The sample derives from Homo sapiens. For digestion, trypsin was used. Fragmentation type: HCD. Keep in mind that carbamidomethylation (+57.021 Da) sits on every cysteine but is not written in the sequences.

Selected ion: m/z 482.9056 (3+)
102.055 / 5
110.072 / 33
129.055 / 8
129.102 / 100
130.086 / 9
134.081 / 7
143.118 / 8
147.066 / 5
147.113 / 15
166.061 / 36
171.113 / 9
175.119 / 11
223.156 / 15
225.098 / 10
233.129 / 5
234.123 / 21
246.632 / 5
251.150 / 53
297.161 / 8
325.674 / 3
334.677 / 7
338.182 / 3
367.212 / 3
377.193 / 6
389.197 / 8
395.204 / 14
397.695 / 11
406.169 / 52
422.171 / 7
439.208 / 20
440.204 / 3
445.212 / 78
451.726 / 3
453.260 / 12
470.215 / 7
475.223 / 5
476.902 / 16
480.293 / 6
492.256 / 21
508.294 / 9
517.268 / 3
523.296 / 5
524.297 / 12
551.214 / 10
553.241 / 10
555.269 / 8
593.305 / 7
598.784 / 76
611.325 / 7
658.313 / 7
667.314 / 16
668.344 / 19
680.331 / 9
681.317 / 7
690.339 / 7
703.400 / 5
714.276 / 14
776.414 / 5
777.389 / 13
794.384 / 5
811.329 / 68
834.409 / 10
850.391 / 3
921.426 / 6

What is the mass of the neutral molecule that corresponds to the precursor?
Neutral mass = 3 × (m/z − 1.00728) = 1445.695 Da.

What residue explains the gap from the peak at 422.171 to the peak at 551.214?
Observed 129.043, residue mass 129.043, matched to glutamate (E).

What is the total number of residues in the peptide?
Peptide length = 12 residues.

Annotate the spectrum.
147.11 = y1 | 422.17 = y3 | 551.21 = y4 | 714.28 = y5 | 811.33 = y6 | 406.17 = y6++ | 470.22 = y7++ | 555.27 = y9++ | 598.78 = y10++ | 667.31 = y11++ | 445.21 = y11+++ | 251.15 = b2 | 338.18 = b3 | 395.20 = b4 | 129.10 = y1-H2O | 130.09 = y1-NH3 | 658.31 = y11-H2O++ | 377.19 = b4-H2O | 223.16 = a2 | 476.90 = p-H2O+++ | 143.12 = int. GL-CO | 171.11 = int. GL | 225.10 = int. HS | 102.06 = imm(E) | 110.07 = imm(H)

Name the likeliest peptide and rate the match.
IHSGLKPYECDK, 0.99